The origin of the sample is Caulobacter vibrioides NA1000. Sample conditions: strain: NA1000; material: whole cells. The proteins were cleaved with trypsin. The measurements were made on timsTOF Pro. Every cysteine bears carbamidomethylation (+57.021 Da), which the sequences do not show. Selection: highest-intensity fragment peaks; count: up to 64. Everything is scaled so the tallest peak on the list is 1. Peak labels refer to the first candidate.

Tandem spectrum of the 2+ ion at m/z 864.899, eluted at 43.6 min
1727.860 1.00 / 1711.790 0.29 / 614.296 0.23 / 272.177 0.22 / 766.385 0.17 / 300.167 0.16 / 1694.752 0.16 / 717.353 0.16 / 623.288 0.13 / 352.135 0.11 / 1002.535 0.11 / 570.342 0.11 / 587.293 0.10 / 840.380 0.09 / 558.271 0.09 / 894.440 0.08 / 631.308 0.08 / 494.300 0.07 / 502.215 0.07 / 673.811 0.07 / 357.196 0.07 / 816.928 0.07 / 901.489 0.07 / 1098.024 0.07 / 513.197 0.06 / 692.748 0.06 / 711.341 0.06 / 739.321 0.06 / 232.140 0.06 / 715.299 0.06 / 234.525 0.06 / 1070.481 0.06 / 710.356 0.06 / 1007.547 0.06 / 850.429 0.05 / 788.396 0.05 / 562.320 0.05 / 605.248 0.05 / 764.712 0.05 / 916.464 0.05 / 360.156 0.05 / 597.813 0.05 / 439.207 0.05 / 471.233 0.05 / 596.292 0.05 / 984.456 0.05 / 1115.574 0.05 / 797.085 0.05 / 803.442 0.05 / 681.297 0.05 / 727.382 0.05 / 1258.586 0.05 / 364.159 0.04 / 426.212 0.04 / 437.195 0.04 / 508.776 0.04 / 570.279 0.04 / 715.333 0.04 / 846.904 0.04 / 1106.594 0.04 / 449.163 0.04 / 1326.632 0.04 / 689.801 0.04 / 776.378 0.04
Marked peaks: y2 at 232.140, a2 at 272.177, b2 at 300.167, b3 at 357.196, y7-17^2+ at 426.212, b4 at 471.233, b5 at 558.271, y13^2+ at 715.333, y7-18 at 850.429, y9 at 1070.481, y11 at 1258.586
Plausible peptides: {"WLGNSTSDNFDLFGR": 0.90}
Modified residues: none | Calculated mass: 1727.7903 Da | Bonds covered: 6 of 14 | From protein: TonB-dependent outer membrane receptor ChvT (chvT, A0A0H3CCA6) | Protein positions: 1069-1083 | Taxon: Caulobacter vibrioides | Observed mass: 1727.783 Da | Residues the ladder does not order: W1-L2, S7-F13, G14-R15
Further peaks fit a co-eluting peptide: EIANWITLAGAEADVR (2+, m/z 864.95): b5 at 614.296, y7 at 717.353, b6 at 727.382, y8 at 788.396